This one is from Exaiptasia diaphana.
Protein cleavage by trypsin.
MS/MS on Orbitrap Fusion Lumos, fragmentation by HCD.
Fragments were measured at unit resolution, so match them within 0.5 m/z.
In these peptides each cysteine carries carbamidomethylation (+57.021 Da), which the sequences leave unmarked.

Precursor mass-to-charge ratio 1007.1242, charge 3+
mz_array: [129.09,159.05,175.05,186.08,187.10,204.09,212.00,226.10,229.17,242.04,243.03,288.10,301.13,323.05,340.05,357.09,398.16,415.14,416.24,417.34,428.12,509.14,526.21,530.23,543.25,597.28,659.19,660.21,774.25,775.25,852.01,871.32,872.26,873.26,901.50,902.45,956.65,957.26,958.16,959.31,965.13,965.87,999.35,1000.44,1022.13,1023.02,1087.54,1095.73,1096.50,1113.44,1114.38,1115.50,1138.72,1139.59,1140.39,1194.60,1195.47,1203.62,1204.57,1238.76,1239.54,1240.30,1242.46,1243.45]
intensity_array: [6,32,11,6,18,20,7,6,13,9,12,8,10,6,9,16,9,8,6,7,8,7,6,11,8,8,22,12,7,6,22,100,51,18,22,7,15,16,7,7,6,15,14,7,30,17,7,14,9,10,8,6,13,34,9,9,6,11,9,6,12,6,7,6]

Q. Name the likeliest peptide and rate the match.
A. SVNNQAESFLQVDDDDENKPDENQIR, 0.99

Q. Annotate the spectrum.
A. 871.32 (y7), 872.26 (y7 M+1), 159.05 (a2), 1022.13 (y17²⁺), 901.50 (y15²⁺), 659.19 (y5), 852.01 (y14²⁺), 187.10 (b2), 965.87 (y16²⁺), 1095.73 (y18²⁺), 999.35 (y8), 1239.54 (y21²⁺), 660.21 (y5 M+1), 175.05 (y1), 1203.62 (y20²⁺), 530.23 (y4), 301.13 (b3), 1113.44 (y9), 1194.60 (y20-H2O²⁺), 398.16 (y3-H2O or b4-NH3), 597.28 (b6-NH3), 288.10 (y2), 1114.38 (y9 M+1), 415.14 (b4), 543.25 (b5), 1000.44 (y8 M+1), 1242.46 (y10), 526.21 (b5-NH3), 1243.45 (y10 M+1)

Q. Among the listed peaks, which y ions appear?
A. y1, y2, y4, y5, y7, y8, y9, y10, y14, y15, y16, y17, y18, y20 and y21.

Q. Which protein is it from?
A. Spectrin beta chain (A0A913X4F3), residues 623 to 648 (other genes whose proteins hold it: 1).

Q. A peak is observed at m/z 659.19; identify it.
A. At m/z 659.19: y5, corresponding to the last 5 residues (ENQIR), charge 1+.